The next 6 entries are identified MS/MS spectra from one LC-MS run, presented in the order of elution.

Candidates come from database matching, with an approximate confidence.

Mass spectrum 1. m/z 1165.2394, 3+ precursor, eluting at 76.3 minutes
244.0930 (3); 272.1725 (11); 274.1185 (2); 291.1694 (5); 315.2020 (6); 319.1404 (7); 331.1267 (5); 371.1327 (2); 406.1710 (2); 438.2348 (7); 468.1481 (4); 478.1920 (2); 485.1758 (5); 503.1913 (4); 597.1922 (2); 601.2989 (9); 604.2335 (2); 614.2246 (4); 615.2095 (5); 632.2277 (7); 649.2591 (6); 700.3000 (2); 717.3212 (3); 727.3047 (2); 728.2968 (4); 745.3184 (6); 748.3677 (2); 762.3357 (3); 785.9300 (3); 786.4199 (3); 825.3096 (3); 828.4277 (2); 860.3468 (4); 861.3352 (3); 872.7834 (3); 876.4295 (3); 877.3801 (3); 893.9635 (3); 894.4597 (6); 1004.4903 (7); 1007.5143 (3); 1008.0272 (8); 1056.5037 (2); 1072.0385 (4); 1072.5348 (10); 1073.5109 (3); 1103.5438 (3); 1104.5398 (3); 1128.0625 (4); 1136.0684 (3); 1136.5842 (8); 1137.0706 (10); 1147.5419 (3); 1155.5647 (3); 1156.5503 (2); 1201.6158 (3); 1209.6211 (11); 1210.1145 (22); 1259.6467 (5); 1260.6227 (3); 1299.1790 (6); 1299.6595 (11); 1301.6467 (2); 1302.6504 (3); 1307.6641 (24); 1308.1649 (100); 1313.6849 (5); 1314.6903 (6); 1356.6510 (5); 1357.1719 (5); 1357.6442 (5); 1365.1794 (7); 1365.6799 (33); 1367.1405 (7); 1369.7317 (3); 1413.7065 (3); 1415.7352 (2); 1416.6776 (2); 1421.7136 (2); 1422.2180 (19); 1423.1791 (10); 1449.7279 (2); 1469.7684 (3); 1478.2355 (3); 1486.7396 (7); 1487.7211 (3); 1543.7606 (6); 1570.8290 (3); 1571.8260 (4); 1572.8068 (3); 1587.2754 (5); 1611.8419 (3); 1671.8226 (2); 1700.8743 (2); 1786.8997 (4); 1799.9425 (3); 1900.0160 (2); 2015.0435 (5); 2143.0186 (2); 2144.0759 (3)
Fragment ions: int(NE) at 244.09, y3 at 291.17, b3 at 319.14, int(SNE) at 331.13, b4 at 406.17, y4 at 438.23, int(FSNE) at 478.19, b5-NH3 at 503.19, y5 at 601.30, b6-NH3 at 632.23, b6 at 649.26, b7-NH3 at 745.32, y6 at 748.37, b7 at 762.34, y15++ at 785.93, b8-NH3 at 860.35, y8 at 876.43, b8 at 877.38, y17++ at 893.96, y17++ 13C at 894.46, y10 at 1004.49, y19++ at 1008.03, y20++ at 1072.53, b10 at 1073.51, y11 at 1103.54, y11 13C at 1104.54, y21-NH3++ at 1128.06, y21++ at 1136.58, y22++ at 1210.11, y23++ at 1259.65, y24-H2O++ at 1299.18, y24-NH3++ at 1299.66, y24++ at 1308.16, y13 at 1313.68, y13 13C at 1314.69, y25-H2O++ at 1356.65, y25-NH3++ at 1357.17, y25++ at 1365.68, y26-NH3++ at 1413.71, y26++ at 1422.22, y14 at 1469.77, y27-NH3++ at 1478.24, y27++ at 1486.74, y28++ at 1543.76, y15 at 1570.83, y15 13C at 1571.83, y29++ at 1587.28, y17 at 1786.90, y18 at 1900.02, y19 at 2015.04, y20 at 2144.08
Hits:
* GNFSNELDPVFQEN[+0.9840]LSETRPIVGAGAFYFGSK via the M+2 peak [0.85]
* anything else [0.15]
Modifications: deamidation on N14
Chemical formula: C158H231N39O51
Cleavages seen: 23 of 31

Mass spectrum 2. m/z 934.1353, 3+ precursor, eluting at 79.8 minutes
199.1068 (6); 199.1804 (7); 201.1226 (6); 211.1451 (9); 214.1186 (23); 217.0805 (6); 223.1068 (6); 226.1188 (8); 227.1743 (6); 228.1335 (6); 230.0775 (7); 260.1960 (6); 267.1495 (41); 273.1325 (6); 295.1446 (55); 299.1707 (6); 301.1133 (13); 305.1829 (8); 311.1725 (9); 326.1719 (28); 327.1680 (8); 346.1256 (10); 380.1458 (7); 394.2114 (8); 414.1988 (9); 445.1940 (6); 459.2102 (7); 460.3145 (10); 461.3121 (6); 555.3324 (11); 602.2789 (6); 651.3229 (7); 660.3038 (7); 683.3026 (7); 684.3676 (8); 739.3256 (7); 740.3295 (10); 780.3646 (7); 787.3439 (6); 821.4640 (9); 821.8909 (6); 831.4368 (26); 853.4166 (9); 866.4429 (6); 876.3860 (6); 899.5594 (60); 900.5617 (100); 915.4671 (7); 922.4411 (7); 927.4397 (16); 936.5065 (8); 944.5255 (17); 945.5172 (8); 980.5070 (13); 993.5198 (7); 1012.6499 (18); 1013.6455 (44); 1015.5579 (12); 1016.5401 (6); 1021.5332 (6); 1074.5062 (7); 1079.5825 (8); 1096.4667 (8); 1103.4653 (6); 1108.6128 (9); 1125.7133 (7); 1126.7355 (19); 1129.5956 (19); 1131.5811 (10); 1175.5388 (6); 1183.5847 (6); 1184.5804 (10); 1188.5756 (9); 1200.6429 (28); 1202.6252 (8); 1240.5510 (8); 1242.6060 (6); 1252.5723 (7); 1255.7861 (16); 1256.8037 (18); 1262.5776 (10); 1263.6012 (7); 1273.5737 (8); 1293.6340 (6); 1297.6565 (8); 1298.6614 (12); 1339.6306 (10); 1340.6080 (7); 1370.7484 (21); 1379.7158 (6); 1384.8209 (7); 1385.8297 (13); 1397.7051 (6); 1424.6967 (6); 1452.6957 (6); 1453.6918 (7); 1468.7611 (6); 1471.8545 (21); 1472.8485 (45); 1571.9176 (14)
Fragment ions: y2-NH3 at 201.12, b2 at 214.12, y3 at 305.18, b3 at 311.17, y5 at 555.33, y6 at 684.37, y7 at 831.44, y8 at 944.53, y9 at 1015.56, y10 at 1129.60, y22++ at 1188.58, y11 at 1200.64, y24++ at 1293.63, y13 at 1370.75
Hits:
* VNPIDFENSEGNLGIANALFEHLSAK via the M+1 peak [0.85]
* anything else [0.15]
Modifications: none
Chemical formula: C124H191N33O41
Cleavages seen: 12 of 25

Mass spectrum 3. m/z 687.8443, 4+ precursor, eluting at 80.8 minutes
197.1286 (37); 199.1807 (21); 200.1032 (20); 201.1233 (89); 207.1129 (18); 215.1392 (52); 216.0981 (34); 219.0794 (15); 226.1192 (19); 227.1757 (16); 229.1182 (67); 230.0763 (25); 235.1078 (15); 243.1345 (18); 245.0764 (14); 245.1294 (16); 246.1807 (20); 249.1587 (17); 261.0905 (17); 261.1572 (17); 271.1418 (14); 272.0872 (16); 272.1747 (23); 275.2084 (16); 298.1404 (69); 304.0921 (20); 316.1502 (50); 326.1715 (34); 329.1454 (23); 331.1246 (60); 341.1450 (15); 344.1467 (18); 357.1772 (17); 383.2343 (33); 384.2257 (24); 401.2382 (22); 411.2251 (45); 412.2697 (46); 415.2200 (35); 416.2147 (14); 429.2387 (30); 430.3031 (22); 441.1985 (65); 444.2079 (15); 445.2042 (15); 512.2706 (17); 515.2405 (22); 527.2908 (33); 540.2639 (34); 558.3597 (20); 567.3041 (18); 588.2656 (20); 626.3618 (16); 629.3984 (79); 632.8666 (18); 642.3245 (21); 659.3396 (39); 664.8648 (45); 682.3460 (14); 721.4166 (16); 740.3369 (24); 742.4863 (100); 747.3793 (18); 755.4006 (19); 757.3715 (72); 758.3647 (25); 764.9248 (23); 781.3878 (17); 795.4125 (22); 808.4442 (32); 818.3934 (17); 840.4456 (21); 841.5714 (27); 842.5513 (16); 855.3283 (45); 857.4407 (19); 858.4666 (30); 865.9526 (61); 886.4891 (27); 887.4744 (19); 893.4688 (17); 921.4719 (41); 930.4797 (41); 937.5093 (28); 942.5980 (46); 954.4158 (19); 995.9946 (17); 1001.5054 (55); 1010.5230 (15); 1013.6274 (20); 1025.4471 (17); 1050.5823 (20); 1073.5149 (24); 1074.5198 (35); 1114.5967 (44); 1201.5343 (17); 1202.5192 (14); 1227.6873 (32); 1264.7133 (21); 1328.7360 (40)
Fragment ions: a2 at 201.12, b2 at 229.12, y2 at 275.21, b3-H2O at 298.14, b3 at 316.15, int(VND) at 329.15, a4 at 401.24, b4-H2O at 411.23, y3 at 412.27, int(DSIV) at 415.22, b4 at 429.24, y4 at 527.29, y5 at 626.36, y11-CH4SO++ at 632.87, y11++ at 664.86, y12++ at 721.42, b7-NH3 at 740.34, b7 at 757.37, y13++ at 764.92, y14++ at 808.44, y15-NH3++ at 857.44, y15++ at 865.95, y7 at 886.49, y16-H2O++ at 921.47, y16++ at 930.48, y8-CH4SO at 937.51, y17++ at 995.99, y8 at 1001.51, y9 at 1114.60, y10 at 1227.69, y11 at 1328.74
Hits:
* IDSIVNDMEDSSITLIDM[+15.9949]LVDHKK via the M+1 peak [0.98]
Modifications: oxidation on M18
Chemical formula: C116H195N29O43S2
Cleavages seen: 18 of 23

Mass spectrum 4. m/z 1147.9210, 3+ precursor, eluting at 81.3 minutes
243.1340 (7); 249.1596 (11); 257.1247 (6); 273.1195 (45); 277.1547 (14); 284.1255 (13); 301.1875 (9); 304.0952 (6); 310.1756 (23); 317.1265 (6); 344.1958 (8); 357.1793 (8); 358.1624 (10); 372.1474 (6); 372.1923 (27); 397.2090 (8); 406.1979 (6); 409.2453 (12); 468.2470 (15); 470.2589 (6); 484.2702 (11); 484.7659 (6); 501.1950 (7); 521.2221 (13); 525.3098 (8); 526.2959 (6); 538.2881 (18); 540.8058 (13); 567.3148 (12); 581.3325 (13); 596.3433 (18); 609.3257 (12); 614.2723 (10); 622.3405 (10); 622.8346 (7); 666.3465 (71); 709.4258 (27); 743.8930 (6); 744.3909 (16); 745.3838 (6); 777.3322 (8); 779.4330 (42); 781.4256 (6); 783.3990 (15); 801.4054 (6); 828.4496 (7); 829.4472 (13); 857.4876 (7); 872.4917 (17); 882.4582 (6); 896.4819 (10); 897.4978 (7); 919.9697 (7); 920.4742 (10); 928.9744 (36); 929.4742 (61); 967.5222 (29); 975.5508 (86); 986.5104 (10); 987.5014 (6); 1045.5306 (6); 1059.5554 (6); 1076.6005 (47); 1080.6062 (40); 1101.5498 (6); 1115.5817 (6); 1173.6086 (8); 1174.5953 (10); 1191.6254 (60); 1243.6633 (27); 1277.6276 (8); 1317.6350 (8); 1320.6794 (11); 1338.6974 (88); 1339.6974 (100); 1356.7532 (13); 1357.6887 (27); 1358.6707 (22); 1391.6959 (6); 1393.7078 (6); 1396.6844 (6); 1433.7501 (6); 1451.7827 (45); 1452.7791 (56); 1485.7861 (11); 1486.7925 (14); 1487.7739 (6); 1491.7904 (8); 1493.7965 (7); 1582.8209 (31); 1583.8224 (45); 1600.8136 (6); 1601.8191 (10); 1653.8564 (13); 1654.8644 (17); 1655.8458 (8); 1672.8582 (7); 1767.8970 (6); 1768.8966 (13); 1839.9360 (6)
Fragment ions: int(LE) at 243.13, int(LY-CO) at 249.16, int(ANA) at 257.12, b3 at 273.12, int(LY) at 277.15, int(PAD) at 284.13, y2 at 310.18, int(NAM) at 317.13, a4 at 344.20, int(GAEV) at 357.18, int(LED) at 358.16, b4 at 372.19, int(PADL) at 397.21, int(YLE) at 406.20, y3 at 409.25, int(PADLA) at 468.25, int(YLED) at 521.22, y4 at 538.29, b11++ at 540.81, int(PVIGAE) at 567.31, int(PADLAL) at 581.33, y5 at 609.33, b12++ at 622.34, y6 at 666.35, y7 at 779.43, b8 at 783.40, b9 at 896.48, y17++ at 919.97, y17++ 13C at 920.47, b18++ at 928.97, b18++ 13C at 929.47, b10 at 967.52, y9 at 975.55, y10 at 1076.60, b11 at 1080.61, y11-H2O at 1173.61, y11-NH3 at 1174.60, y11 at 1191.63, b12 at 1243.66, y12-H2O at 1320.68, y12 at 1338.70, y12 13C at 1339.70, b13 at 1356.75, y13 at 1451.78, y13 13C at 1452.78, b14 at 1485.79, b14 13C at 1486.79, y14 at 1582.82, y29++ at 1583.82, b15 at 1600.81, b15 13C at 1601.82, y15 at 1653.86, y15 13C at 1654.86, y16 at 1767.90, y16 13C at 1768.90
Hits:
* SNAVKPADLALYLEDANAMLFDTPVIGAEVYK via the M+3 peak [0.95]
Modifications: none
Chemical formula: C156H244N36O49S
Cleavages seen: 24 of 31

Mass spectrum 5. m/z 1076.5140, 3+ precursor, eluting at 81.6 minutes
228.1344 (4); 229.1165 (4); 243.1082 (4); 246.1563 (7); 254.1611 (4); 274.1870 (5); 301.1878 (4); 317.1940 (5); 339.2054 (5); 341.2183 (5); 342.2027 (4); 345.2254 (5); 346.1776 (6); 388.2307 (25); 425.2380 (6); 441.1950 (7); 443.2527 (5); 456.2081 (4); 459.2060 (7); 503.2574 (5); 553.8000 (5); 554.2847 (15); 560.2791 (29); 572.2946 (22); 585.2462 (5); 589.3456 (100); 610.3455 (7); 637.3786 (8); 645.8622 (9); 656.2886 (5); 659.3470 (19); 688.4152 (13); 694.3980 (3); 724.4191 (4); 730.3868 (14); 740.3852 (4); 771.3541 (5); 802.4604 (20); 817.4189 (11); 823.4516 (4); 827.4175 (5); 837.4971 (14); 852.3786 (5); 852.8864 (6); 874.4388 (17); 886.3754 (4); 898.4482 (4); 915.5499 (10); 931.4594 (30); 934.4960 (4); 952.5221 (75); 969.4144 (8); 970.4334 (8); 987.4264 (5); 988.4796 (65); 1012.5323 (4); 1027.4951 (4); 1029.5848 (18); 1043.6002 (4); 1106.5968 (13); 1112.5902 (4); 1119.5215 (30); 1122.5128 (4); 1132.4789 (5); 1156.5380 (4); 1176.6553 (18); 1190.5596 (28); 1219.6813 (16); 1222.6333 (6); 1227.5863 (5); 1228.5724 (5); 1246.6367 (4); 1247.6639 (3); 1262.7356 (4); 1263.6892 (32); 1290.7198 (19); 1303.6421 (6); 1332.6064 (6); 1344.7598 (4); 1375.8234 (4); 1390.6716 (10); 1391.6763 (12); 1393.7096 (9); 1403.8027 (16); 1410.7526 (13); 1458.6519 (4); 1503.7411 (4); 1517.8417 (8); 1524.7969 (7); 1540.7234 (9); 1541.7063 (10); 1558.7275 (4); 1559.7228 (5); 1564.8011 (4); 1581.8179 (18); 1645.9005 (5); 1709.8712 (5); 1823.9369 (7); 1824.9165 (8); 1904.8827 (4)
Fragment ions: int(AVG) at 228.13, b2 at 229.12, y2 at 246.16, y3 at 317.19, b3 at 342.20, y4 at 388.23, b4-H2O at 425.24, b4 at 443.25, int(PASAE) at 456.21, int(DLTE) at 459.21, y5 at 503.26, b5-H2O at 554.28, y6 at 560.28, b5 at 572.29, y7 at 659.35, y8 at 730.39, b7 at 740.39, y9 at 817.42, b8 at 827.42, y10 at 874.44, b9 at 898.45, y11 at 931.46, y12 at 988.48, b10 at 1027.50, y13 at 1119.52, b11 at 1156.54, y14 at 1190.56, b12 at 1227.59, y15 at 1303.64, y16 at 1390.67, y16 13C at 1391.68, b15 at 1558.73, b15 13C at 1559.72
Hits:
* LDLTEPASAEEATETYISIAMGGGSAVGDAAAR via the M+3 peak [0.99]
Modifications: none
Chemical formula: C135H218N36O53S
Cleavages seen: 26 of 32

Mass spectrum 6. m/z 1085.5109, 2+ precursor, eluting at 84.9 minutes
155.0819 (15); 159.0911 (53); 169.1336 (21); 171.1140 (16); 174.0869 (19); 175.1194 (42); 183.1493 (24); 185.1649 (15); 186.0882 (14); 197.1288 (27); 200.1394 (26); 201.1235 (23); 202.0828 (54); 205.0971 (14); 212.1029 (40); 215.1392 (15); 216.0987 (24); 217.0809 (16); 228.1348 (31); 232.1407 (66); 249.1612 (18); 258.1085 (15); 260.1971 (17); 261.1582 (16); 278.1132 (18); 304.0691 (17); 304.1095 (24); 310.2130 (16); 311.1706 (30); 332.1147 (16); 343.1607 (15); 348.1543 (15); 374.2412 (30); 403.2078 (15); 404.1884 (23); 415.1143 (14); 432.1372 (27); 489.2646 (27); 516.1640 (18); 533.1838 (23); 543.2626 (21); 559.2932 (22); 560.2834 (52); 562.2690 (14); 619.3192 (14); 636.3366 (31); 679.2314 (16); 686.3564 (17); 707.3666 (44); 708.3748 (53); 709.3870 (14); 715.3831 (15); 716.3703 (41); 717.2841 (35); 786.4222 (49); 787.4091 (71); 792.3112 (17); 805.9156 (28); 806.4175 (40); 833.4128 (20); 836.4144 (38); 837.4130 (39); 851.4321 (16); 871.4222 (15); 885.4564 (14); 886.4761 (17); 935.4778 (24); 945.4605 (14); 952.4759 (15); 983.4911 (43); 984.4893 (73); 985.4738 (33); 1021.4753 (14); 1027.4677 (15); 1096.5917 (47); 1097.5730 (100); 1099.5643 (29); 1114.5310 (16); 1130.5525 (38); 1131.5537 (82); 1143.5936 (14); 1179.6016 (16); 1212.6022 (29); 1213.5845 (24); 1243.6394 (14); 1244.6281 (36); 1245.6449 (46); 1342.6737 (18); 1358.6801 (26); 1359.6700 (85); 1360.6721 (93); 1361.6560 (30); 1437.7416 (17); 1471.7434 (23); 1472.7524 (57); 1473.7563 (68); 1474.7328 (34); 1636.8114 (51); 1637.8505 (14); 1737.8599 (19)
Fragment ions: a2 at 174.09, b2 at 202.08, y2 at 260.20, y3 at 374.24, b4-NH3 at 415.11, b4 at 432.14, y4 at 489.26, b5-NH3 at 516.16, b5 at 533.18, y5 at 636.34, y6 at 707.37, y6 13C at 708.37, b7-NH3 at 792.31, y7 at 836.41, y7 13C at 837.41, y8 at 983.49, y8 13C at 984.49, y9 at 1130.55, y9 13C at 1131.55, y10 at 1243.64, y11 at 1358.68, y12 at 1471.74, y12 13C at 1472.75, y12 13C2 at 1473.76
Hits:
* NSDDTYLDLFFEAFDNIK via the M+3 peak [0.90]
Modifications: none
Chemical formula: C99H139N21O34
Cleavages seen: 14 of 17

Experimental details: Taxonomy: Maribacter sp. MAR_2009_72. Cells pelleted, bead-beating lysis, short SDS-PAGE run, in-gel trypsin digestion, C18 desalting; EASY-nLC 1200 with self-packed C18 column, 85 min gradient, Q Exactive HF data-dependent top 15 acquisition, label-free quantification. Sample details: strain: MAR_2009_72 (DSM 29384); material: cells; medium: HaHa_100V with 0.3 g/L casamino acids; treatment: galactose; dose: 2 g/L; time: harvest at OD600 0.25. Enzymatic digestion was performed using trypsin. MS instrument: Q Exactive HF | fragmentation: HCD.